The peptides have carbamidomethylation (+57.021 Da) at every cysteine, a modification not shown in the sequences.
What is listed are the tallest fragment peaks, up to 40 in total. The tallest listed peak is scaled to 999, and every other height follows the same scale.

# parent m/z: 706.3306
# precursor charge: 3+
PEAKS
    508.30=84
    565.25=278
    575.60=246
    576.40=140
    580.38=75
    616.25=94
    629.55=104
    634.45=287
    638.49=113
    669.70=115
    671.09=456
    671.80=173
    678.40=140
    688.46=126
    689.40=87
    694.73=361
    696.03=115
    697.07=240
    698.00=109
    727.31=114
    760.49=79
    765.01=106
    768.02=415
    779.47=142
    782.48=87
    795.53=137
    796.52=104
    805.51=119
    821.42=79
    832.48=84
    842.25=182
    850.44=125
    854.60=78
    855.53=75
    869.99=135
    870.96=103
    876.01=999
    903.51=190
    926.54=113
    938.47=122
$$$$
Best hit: FTDDTFDPEQAATIGVDFK
Estimated confidence: high
Close rivals: none in contention
Molecular formula: C95H137N21O34
Precursor error: +3.0 ppm
Explained intensity: 38%
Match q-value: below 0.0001
From protein: small monomeric GTPase (CGI_10022399, K1QWE5)
Residues: 29-47
Organism: Magallana gigas
Order not shown by the fragments: F1-T5, P8-A11, V16-K19
Fragment annotation: y4 508.30, y5 565.25, y6 678.40, y7 779.47, y8 850.44, y12^2 638.49, y13^2 696.03, b5 580.38, b6 727.31, b7 842.25, b11^2 634.45, b12^2 669.70, b15^2 805.51, y8-H2O 832.48, y14-H2O^2 760.49, b14-H2O^2 768.02, b17-H2O^2 or y9-H2O 903.51

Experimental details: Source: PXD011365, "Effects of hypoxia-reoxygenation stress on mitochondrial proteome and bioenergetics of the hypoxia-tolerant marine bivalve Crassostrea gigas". Taxonomy: Magallana gigas. Conditions of this sample: material: gill mitochondria; extract: phosphoprotein-enriched mitochondrial proteins. Digestion of the proteins employed trypsin. Fragments were measured at unit resolution, so match them within 0.5 m/z.